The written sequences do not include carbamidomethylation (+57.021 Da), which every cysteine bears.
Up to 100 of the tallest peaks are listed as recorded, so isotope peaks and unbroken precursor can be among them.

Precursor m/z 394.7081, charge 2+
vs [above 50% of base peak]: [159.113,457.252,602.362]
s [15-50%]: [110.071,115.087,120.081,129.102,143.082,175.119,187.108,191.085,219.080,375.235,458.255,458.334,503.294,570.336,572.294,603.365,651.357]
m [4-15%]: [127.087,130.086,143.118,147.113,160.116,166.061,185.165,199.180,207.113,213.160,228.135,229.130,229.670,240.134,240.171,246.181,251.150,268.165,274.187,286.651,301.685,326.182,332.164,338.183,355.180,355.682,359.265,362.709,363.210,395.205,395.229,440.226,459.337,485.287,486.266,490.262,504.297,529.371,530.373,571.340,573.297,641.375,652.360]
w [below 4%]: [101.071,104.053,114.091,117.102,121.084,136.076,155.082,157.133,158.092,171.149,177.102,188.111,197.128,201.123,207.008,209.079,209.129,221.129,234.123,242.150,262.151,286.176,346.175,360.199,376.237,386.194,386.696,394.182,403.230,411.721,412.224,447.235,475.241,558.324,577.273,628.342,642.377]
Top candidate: M[+15.9949]ALPNAR
Assignment confidence: 99%
Also possible: n/a
Share of listed intensity explained: 23%
Identified fragments: 104.053 M immonium, 155.082 b_2-CH4SO, 158.092 y_1-NH3, 175.119 y_1, 191.085 a_2, 219.080 b_2, 229.130 y_4++, 268.165 b_3-CH4SO, 332.164 b_3, 360.199 y_3, 362.709 precursor-CH4SO++, 363.210 precursor-CH4SO++ M+1, 386.194 precursor-NH3++, 386.696 precursor-NH3++ M+1, 440.226 y_4-NH3, 457.252 y_4, 458.255 y_4 M+1, 570.336 y_5, 571.340 y_5 M+1, 641.375 y_6, 642.377 y_6 M+1

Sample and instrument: Proteins were digested with trypsin. Fragmentation: HCD; instrument: Orbitrap Exploris 480.